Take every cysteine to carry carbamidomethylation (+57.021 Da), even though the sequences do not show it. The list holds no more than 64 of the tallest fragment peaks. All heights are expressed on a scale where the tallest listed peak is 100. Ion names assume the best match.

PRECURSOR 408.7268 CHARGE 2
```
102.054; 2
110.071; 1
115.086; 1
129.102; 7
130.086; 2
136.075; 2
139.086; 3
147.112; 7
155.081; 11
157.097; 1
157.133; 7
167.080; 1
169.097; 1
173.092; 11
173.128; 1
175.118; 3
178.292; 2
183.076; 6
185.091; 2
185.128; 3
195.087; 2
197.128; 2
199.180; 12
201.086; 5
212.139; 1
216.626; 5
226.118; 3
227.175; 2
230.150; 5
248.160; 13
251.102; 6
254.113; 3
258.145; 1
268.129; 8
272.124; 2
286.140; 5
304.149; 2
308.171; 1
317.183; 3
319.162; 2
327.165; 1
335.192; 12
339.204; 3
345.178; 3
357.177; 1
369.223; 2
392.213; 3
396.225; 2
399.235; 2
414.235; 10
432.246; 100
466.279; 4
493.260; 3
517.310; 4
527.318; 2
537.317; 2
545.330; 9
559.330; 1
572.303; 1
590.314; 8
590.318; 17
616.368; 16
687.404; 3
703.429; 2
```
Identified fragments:
* 147.112 = y1
* 248.160 = y2
* 335.192 = y3
* 432.246 = y4
* 216.626 = y4^2
* 545.330 = y5
* 616.368 = y6
* 687.404 = y7
* 201.086 = b2
* 272.124 = b3
* 129.102 = y1-18
* 130.086 = y1-17
* 230.150 = y2-18
* 317.183 = y3-18
* 414.235 = y4-18
* 527.318 = y5-18
* 183.076 = b2-18
* 254.113 = b3-18
* 102.054 = a1
* 173.092 = a2
* 157.097 = internal PS-28
* 157.133 = internal AL-28
* 167.080 = internal PS-18
* 185.091 = internal PS
* 185.128 = internal AL
* 268.129 = internal PST-18
* 286.140 = internal PST
Putative peptide: EAALPSTK (0.99)
Modifications: none
Monoisotopic mass: 815.4389 Da
Bond coverage: 7 of 7
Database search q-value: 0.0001
Source protein: Pre-mRNA 3'-end-processing factor FIP1 (Fip1l1, Q9D824)
Position in protein: 223-230
Species: Mus musculus
Stretches of unproven order: none

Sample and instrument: The origin of the sample is Mus musculus. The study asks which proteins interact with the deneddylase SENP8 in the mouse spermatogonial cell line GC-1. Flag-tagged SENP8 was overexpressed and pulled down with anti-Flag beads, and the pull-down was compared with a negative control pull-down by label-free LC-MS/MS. Conditions of this sample: strain: GC-1 spermatogonial cell line; material: cell lysate; genotype: Flag-SENP8 overexpression; extract: anti-Flag immunoprecipitation, in-gel digest. Proteins were digested with trypsin. Instrument = Orbitrap Fusion Lumos. Fragment peaks have been charge-reduced to 1+ wherever their charge could be determined.